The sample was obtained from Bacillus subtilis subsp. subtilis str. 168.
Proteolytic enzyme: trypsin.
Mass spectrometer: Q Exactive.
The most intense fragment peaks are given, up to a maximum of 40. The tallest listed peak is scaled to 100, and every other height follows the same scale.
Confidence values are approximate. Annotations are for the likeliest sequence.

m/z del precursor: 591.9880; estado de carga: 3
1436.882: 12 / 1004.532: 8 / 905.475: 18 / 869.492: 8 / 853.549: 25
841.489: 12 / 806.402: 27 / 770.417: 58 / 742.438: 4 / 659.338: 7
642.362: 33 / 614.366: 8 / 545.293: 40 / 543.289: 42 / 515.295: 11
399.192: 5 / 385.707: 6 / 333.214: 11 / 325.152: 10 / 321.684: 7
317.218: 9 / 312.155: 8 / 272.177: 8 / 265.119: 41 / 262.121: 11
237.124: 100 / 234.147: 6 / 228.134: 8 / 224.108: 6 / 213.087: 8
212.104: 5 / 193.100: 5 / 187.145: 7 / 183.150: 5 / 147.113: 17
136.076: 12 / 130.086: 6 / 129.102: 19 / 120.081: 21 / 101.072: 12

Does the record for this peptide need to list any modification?
Nope.

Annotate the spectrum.
147.113 -> y1, 234.147 -> y2, 333.214 -> y3, 545.293 -> y5, 659.338 -> y6, 806.402 -> y7, 905.475 -> y8, 1004.532 -> y9, 543.289 -> b5, 642.362 -> b6, 321.684 -> b6^2, 770.417 -> b7, 385.707 -> b7^2, 869.492 -> b8, 129.102 -> y1-H2O, 130.086 -> y1-NH3, 515.295 -> a5, 614.366 -> a6, 841.489 -> a8, 212.104 -> int(NP), 213.087 -> int(PD), 228.134 -> int(VQ), 262.121 -> int(FN), 312.155 -> int(PDV), 101.072 -> Imm-Q, 120.081 -> Imm-F

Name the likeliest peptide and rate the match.
DRTGIVQVVFNPDVSK
Estimated probability: 99%

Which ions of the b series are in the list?
b5, b6, b7 and b8.

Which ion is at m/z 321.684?
m/z 321.684 is due to b6^2, that is, the first 6 residues (DRTGIV), charge 2+.

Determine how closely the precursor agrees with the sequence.
theoretical_mz=591.9880; error=0.0 ppm.

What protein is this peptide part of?
Aspartate--tRNA(Asp/Asn) ligase (aspS, O32038), residues 42 to 57.